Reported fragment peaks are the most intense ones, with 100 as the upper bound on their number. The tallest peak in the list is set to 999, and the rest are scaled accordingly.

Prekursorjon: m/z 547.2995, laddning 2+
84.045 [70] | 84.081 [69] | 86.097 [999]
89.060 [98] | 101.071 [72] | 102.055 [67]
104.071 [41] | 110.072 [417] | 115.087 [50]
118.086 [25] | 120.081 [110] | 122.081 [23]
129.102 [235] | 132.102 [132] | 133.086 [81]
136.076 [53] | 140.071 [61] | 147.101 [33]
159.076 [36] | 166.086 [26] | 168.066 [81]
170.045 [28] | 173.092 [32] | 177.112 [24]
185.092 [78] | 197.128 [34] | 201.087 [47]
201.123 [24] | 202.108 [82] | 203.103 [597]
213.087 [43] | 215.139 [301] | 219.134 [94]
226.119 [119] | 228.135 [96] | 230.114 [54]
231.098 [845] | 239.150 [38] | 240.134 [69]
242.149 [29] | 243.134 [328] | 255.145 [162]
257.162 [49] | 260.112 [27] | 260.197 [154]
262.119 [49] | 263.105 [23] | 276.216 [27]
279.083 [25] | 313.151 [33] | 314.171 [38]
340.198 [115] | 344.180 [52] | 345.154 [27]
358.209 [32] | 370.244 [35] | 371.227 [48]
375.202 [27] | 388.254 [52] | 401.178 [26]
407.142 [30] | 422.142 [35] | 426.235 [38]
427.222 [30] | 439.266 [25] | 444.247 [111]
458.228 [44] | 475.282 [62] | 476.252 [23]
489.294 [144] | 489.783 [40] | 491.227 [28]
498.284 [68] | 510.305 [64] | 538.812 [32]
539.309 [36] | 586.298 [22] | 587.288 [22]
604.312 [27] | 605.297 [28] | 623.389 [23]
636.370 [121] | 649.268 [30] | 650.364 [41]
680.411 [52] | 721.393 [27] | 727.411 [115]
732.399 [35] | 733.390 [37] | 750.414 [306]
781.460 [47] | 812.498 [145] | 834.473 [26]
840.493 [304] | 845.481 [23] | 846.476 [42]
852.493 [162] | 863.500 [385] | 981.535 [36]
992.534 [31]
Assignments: y1 +L 132.102, y2 +K 260.197, y3 +Q 388.254, y5 +FT 636.370, y6 +N 750.414, y7 +I 863.500, y8 +E 992.534, b2 +TE 231.098, b3 +I 344.180, b4 +N 458.228, b5 +F 605.297, y3-H2O 370.244, y3-NH3 371.227, y6-H2O 732.399, y6-NH3 733.390, y7-H2O 845.481, y7-NH3 846.476, b2-H2O 213.087, b5-H2O 587.288, a2 203.103, int(EI-CO) 215.139, int(IN) 228.135, int(TQ) 230.114, int(EI) 243.134, int(QK) 257.162, int(NF) 262.119, int(TQK-H2O) 340.198, int(TQK) 358.209, int(INF) 375.202, int(INFT) 476.252, int(NFTQ) 491.227, E-H2O immonium 84.045, K-NH3 immonium 84.081, L/I immonium 86.097, Q immonium 101.071, E immonium 102.055, F immonium 120.081
Assignment: TEINFTQKL
Confidence: very high
Other contenders: none
Chemical formula: C49H80N12O16; Theoretical neutral mass: 1092.5815 Da; Precursor error: +2.7 ppm; Cleavages seen: 8 of 8; From protein: E3 ubiquitin-protein ligase RNF168 (RNF168, Q8IYW5); Observed mass: 1092.584 Da

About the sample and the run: Taxonomy: Homo sapiens. Recorded for this sample: strain: HMy2.C1R transfected with HLA-B*40:02; material: B lymphoblastoid cells; extract: HLA class I-bound peptides (W6/32 immunoaffinity, acid elution). Was there a digestion step? No, the peptides were measured without protease treatment. Mass spectrometer: Q Exactive. Fragmentation method: HCD.